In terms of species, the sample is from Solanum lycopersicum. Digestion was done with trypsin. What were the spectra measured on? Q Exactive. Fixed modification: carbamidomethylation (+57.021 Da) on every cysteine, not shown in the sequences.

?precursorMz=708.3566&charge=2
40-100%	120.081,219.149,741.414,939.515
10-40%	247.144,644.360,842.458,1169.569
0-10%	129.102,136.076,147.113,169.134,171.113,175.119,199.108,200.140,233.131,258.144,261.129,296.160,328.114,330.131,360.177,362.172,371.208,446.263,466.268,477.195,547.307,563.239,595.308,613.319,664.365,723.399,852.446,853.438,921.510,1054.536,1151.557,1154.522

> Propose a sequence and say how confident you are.
#1 FVDDPTPPTGLEK, probability 0.99

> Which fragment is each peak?
| m/z | ion |
|---|---|
| 147.113 | y1 |
| 446.263 | y4 |
| 547.307 | y5 |
| 644.360 | y6 |
| 741.414 | y7 |
| 371.208 | y7^2 |
| 842.458 | y8 |
| 939.515 | y9 |
| 1054.536 | y10 |
| 1169.569 | y11 |
| 247.144 | b2 |
| 362.172 | b3 |
| 477.195 | b4 |
| 129.102 | y1-H2O |
| 258.144 | y2-H2O |
| 723.399 | y7-H2O |
| 921.510 | y9-H2O |
| 1151.557 | y11-H2O |
| 219.149 | a2 |
| 171.113 | int GL |
| 199.108 | int PT |
| 296.160 | int PTP |
| 328.114 | int DDP |
| 330.131 | int VDD |
| 466.268 | int PPTGL |
| 595.308 | int PPTGLE |
| 120.081 | immonium F |